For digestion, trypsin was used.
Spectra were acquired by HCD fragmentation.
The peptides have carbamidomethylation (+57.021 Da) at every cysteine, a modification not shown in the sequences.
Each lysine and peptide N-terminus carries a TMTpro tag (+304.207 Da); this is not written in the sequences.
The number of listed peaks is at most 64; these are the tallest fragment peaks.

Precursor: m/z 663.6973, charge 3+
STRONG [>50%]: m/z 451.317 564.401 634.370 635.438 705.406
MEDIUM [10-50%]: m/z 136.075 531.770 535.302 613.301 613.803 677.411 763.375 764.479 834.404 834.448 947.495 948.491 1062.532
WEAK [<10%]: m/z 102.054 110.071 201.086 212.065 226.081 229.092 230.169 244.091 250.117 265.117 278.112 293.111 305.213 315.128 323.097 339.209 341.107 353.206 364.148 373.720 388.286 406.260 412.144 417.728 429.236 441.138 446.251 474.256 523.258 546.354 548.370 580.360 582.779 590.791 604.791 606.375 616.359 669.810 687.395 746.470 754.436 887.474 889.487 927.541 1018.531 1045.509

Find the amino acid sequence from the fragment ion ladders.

Precursor at m/z 663.6973 and 3+, hence neutral mass 1988.070 Da.

Take water plus a proton (19.018) as the start and read the y series from the C-terminus:
y1 451.317: +432.299 = K(+304.21)
y2 564.401: +113.084 = L/I
y3 635.438: +71.037 = A
y4 764.479: +129.041 = E
y5 927.541: +163.062 = Y
Between the last y ion and the whole peptide (MH+): 1061.54 = a gap, not read here

b series, read from the N-terminus, beginning at a proton (1.007):
b1 406.260: +405.253 = T with the terminal +304.21
b2 535.302: +129.042 = E
b3 634.370: +99.068 = V
b4 705.406: +71.036 = A
b5 834.448: +129.042 = E
b6 948.491: +114.043 = N
b7 1062.532: +114.041 = N

TEVAENNYEALK, calculated mass 1988.071 Da, is the peptide that was matched. Caveat: nothing in these steps tells L from I.

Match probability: 99%
Assignments: imm(E) 102.054, imm(Y) 136.075, int. AE 201.086, int. EN-H2O 226.081, int. NN 229.092, int. EN 244.091, int. NY-CO 250.117, int. YE-CO 265.117, int. NY 278.112, int. YE 293.111, whole tag 305.213, int. AEN 315.128, int. YEA 364.148, b1 406.260, y1 451.317, b2 535.302, y2 564.401, a3 606.375, b3-H2O 616.359, b3 634.370, y3 635.438, a4 677.411, b4-H2O 687.395, b4 705.406, y4-H2O 746.470, y4 764.479, b5 834.448, y5 927.541, b6 948.491, b7-NH3 1045.509, b7 1062.532